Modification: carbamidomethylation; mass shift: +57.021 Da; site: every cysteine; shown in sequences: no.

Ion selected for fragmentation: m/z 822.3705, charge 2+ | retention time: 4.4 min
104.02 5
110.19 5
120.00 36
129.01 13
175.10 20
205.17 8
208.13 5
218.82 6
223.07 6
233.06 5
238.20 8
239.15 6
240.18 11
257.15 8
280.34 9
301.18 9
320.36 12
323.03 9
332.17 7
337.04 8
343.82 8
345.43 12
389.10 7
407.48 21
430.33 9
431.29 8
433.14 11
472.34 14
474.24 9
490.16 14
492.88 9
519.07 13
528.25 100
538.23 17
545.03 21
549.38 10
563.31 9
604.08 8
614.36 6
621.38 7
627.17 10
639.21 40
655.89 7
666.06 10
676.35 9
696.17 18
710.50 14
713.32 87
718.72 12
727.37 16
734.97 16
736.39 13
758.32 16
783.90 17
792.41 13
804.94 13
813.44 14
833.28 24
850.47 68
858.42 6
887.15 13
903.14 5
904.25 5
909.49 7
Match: GDFSMQQHGQPQQR, probability 0.99
Modified residues: none | Molecular formula: C67H102N24O23S | Matched intensity: 40% | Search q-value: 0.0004
Peaks accounted for: y1 at 175.10 | y3 at 431.29 | y4 at 528.25 | y6 at 713.32 | y7 at 850.47 | y12++ at 736.39 | b5 at 538.23 | b4-H2O at 389.10 | parent-H2O++ at 813.44 | M immonium at 104.02 | H immonium at 110.19 | F immonium at 120.00

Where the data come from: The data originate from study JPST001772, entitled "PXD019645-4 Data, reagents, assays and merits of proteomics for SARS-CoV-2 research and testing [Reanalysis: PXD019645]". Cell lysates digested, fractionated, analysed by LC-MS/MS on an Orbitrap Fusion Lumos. The proteins had been digested by trypsin. Instrument: Orbitrap Fusion Lumos. Fragments were measured at unit resolution, so match them within 0.5 m/z.